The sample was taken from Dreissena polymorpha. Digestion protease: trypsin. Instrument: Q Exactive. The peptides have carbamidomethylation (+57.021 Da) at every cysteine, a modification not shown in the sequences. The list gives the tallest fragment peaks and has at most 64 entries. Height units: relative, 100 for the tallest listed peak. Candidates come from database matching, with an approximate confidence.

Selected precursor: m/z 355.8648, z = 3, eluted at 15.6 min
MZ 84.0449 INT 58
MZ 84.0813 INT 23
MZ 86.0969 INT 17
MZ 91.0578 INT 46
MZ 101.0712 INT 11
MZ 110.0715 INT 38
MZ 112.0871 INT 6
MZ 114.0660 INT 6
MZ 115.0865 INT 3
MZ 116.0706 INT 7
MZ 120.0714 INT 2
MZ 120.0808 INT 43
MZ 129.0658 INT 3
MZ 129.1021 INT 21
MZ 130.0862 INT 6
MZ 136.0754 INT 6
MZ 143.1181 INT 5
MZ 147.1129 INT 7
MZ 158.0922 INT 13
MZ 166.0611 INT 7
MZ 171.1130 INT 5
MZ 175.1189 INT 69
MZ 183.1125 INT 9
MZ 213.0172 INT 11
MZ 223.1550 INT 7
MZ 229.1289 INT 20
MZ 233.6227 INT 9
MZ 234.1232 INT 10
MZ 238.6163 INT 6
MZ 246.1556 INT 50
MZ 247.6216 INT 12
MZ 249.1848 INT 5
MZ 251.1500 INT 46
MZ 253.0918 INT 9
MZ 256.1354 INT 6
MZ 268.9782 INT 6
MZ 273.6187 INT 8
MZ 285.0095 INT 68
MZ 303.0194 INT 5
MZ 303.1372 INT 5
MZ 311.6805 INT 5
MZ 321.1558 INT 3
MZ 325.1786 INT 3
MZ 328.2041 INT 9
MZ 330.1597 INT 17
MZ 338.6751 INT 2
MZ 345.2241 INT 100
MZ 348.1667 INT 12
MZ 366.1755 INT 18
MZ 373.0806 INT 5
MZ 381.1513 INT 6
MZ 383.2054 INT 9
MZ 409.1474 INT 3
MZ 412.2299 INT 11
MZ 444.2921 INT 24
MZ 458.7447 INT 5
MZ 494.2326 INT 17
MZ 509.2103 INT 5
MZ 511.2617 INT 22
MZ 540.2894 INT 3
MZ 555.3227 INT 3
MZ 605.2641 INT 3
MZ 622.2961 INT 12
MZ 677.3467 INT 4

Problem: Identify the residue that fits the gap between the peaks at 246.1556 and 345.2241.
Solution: Observed difference: 99.0685. Matching residue: valine (V). Residue mass: 99.0684.

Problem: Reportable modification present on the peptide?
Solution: None.

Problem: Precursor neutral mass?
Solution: Multiplying (m/z − 1.00728) by 3 gives a neutral mass of 1064.573 Da.

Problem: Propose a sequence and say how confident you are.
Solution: LHDQQVVAR, 99%

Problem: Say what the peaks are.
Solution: 175.1189 y1+ | 246.1556 y2+ | 345.2241 y3+ | 444.2921 y4+ | 251.1500 b2+ | 366.1755 b3+ | 494.2326 b4+ | 247.6216 b4++ | 622.2961 b5+ | 158.0922 y1-NH3+ | 229.1289 y2-NH3+ | 555.3227 y5-NH3+ | 348.1667 b3-H2O+ | 238.6163 b4-H2O++ | 605.2641 b5-NH3+ | 303.1372 b5-NH3++ | 223.1550 a2+ | 143.1181 int(VA-CO) | 171.1130 int(VA) | 253.0918 int(HD) | 381.1513 int(HDQ) | 509.2103 int(HDQQ) | 84.0449 Q-NH3 immonium | 86.0969 L/I immonium | 101.0712 Q immonium | 110.0715 H immonium | 112.0871 R-NH3 immonium